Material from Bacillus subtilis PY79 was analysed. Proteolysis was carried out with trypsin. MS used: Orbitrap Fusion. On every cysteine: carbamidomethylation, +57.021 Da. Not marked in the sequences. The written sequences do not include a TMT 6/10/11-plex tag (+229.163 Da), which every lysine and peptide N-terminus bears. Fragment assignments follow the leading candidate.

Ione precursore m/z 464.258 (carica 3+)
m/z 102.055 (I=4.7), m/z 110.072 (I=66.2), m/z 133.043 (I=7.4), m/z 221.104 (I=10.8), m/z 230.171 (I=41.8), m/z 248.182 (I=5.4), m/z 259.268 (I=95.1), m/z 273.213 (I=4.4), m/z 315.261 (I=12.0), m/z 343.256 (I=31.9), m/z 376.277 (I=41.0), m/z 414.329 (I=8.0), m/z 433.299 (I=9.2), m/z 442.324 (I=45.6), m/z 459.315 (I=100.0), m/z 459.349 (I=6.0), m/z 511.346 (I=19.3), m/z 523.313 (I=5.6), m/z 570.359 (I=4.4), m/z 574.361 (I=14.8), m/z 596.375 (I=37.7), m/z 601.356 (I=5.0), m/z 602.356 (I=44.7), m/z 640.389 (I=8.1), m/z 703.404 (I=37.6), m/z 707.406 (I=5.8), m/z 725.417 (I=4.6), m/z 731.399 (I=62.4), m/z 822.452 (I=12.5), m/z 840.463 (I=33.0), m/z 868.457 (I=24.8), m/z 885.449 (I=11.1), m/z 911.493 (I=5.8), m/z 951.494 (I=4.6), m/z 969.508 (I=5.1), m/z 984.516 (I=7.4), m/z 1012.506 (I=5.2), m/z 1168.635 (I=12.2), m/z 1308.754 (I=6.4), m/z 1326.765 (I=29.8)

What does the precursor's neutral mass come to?
Taking the proton mass 1.00728 off the m/z and then multiplying by 3 gives 1389.752 Da.

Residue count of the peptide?
It has 7 residues.

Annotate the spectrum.
y1	376.277
y2	523.313
b1	343.256
b2	442.324
b3	602.356
b4	731.399
b5	868.457
y2-CH4SO	459.315
y3-CH4SO	596.375
y4-CH4SO	725.417
y5-CH4SO	885.449
y6-CH4SO	984.516
b6-CH4SO	951.494
a1	315.261
a2	414.329
a3	574.361
a4	703.404
a5	840.463
imm E	102.055
imm H	110.072
imm C(cam)	133.043
intact tag	230.171

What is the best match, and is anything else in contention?
LVCEHM(+15.99)K
Estimated probability: 0.99
Not ruled out: -

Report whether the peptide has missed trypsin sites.
No missed cleavages.

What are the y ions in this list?
y1 and y2.

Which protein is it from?
CTP synthase (pyrG, P13242), residues 260 to 266.